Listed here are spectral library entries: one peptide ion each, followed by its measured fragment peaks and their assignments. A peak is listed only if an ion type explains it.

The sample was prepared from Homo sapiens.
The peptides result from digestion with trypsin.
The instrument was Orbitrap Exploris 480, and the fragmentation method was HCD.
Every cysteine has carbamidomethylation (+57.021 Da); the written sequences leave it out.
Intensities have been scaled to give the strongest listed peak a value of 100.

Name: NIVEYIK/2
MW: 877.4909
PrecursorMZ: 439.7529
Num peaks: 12
129.102 15 y1-H2O
130.086 14 y1-NH3
136.076 22 imm Y
147.113 21 y1
200.139 100 a2
228.134 18 b2
260.197 14 y2
392.182 18 int(VEY)
423.260 14 y3
534.292 8 y4-H2O
552.303 26 y4
651.371 77 y5
How sure: very high

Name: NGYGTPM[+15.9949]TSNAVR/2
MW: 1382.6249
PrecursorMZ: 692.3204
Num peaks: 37
136.076 29 imm Y
144.077 7 a2
159.076 4 int(GT)
172.072 21 b2
175.119 8 y1
245.095 3 int(PM[+15.9949])
274.187 3 y2
317.126 2 b3-H2O
318.109 8 b3-NH3
335.135 30 b3
375.130 8 b4-NH3
392.157 7 b4
414.222 6 y8-CH4SO(2+)
446.221 37 y8(2+)
465.209 4 a5
475.193 12 b5-H2O
476.178 8 b5-NH3
493.205 7 b5
516.251 7 y10-H2O(2+)
546.300 5 y5
597.782 3 y11-H2O(2+)
598.283 3 y11-H2O(2+) iso1
606.787 2 y11(2+)
607.290 3 y11(2+) iso1
626.294 5 y12-H2O(2+)
647.348 7 y6
683.314 10 p-H2O(2+)
683.816 14 p-H2O(2+) iso1
794.383 8 y7
827.437 49 y8-CH4SO
891.435 100 y8
928.484 5 y9-CH4SO
985.506 18 y10-CH4SO
992.484 10 y9
1031.496 5 y10-H2O
1049.503 36 y10
1148.567 2 y11-CH4SO
How sure: very high

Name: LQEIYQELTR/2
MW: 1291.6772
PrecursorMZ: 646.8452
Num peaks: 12
136.076 17 imm Y
175.119 16 y1
225.123 24 b2-NH3
242.150 57 b2
371.193 39 b3
518.294 11 y4
581.299 11 y9-H2O(2+)
581.799 13 y9-H2O(2+) iso1
809.415 74 y6
922.502 33 y7
1051.541 100 y8
1162.575 9 y9-NH3
How sure: very high